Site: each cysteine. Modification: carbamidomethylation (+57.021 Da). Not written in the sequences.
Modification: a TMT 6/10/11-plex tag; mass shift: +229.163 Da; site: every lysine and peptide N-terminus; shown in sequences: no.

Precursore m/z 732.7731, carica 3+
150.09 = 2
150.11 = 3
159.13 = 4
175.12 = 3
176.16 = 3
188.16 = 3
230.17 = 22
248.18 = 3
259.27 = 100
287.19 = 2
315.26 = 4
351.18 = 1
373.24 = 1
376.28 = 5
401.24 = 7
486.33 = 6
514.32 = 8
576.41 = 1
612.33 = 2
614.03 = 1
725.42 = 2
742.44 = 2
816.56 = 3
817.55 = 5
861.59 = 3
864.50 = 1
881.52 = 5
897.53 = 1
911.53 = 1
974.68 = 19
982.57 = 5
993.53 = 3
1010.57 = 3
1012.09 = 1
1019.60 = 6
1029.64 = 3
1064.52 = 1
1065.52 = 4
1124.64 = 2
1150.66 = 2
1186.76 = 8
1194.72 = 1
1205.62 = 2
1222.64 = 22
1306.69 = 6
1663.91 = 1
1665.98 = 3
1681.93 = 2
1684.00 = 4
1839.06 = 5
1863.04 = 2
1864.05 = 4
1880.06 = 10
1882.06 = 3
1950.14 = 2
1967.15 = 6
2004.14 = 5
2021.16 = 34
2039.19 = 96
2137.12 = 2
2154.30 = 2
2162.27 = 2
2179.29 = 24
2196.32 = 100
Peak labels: 376.28 = y1+ | 861.59 = y3+ | 974.68 = y4+ | 1186.76 = y6+ | 287.19 = b1+ | 401.24 = b2+ | 514.32 = b3+ | 725.42 = b5+ | 881.52 = b6+ | 1010.57 = b7+ | 1222.64 = b9+ | 1665.98 = y10-NH3+ | 864.50 = b6-NH3+ | 993.53 = b7-NH3+ | 1205.62 = b9-NH3+ | 373.24 = a2+ | 486.33 = a3+ | 982.57 = a7+ | 2196.32 = prec+ | 230.17 = intact tag
Top hit: GNLPNREPDIQKK
Confidence: secure, 99%
Mods: only the fixed ones; Calculated monoisotopic mass: 2195.2995 Da; Error: -0.9 ppm; Matched intensity: 38%; Cleavages seen: 9 of 12; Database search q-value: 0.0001; Source protein: Isoleucine--tRNA ligase (ileS, Q45477); Position in protein: 18-30; Precursor neutral mass: 2195.297 Da; Order not shown by the fragments: P4-N5, P8-D9, Q11-K12

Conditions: Organism(s): Bacillus subtilis PY79. Sample conditions: strain: PY79; material: mature spores; extract: high pH reversed-phase peptide fraction; fraction: 5. Enzyme: trypsin. Instrument | Orbitrap Fusion.